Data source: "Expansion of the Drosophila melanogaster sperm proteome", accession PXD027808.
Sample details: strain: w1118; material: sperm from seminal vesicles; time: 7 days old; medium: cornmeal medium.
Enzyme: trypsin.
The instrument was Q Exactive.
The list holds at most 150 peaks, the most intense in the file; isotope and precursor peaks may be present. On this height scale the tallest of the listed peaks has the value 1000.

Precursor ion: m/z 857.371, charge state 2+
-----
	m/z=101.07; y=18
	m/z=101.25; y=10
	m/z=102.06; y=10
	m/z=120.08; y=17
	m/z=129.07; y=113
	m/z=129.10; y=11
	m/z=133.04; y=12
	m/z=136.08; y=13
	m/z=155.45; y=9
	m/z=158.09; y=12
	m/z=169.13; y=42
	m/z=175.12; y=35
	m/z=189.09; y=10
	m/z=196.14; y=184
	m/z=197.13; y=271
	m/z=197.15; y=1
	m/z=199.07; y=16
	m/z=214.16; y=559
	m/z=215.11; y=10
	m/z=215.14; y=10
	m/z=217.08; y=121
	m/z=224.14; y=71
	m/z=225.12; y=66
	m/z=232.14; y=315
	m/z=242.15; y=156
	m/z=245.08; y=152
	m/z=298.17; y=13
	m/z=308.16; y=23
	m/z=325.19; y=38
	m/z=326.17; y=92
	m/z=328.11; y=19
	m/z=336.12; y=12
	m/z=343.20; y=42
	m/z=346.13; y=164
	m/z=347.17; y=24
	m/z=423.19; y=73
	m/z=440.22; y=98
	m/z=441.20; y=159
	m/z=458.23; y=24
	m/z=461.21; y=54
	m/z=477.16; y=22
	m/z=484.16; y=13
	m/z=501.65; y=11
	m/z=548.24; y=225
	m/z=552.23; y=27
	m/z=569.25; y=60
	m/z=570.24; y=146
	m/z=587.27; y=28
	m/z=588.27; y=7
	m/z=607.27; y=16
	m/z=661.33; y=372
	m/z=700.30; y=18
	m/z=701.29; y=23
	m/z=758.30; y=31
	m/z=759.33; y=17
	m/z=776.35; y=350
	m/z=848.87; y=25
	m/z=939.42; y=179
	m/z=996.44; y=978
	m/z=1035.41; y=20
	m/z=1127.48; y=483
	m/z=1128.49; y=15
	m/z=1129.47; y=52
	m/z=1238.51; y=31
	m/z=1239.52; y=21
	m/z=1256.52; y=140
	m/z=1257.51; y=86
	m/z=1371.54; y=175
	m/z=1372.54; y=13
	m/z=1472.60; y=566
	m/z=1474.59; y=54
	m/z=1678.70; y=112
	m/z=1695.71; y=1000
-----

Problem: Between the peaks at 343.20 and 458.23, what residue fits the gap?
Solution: Here the gap is 115.03, a match for aspartate (D) with its residue mass of 115.03.

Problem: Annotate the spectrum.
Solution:
ion	m/z
a1+	101.07
E immonium	102.06
Y immonium	136.08
y1-NH3+	158.09
y1+	175.12
int. TD-CO	189.09
int. IT-H2O	197.13
int. TD-H2O	199.07
a2+	214.16
y2-NH3+	215.11
int. IT	215.14
int. TD	217.08
b2-H2O+	224.14
b2-NH3+	225.12
y2+	232.14
b2+	242.15
int. DE	245.08
b3-H2O+	325.19
b3-NH3+	326.17
int. TDE-H2O	328.11
int. GYD	336.12
b3+	343.20
int. TDE	346.13
y3+	347.17
b4-H2O+	440.22
b4-NH3+	441.20
b4+	458.23
y4+	461.21
int. TDEM	477.16
y5+	548.24
b5-H2O+	569.25
b5-NH3+	570.24
b5+	587.27
b5+ isotope	588.27
y6+	661.33
b6-H2O+	700.30
b6-NH3+	701.29
b7-NH3+	758.30
y7-NH3+	759.33
y7+	776.35
y8+	939.42
y9+	996.44
b9-H2O+	1035.41
y10+	1127.48
y10+ isotope	1128.49
y11-H2O+	1238.51
y11+	1256.52
y12+	1371.54
y12+ isotope	1372.54
y13+	1472.60

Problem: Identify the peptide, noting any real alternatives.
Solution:
* QITDEMGYDLSNDGR (prob. 99%)

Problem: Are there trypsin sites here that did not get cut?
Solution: No, none.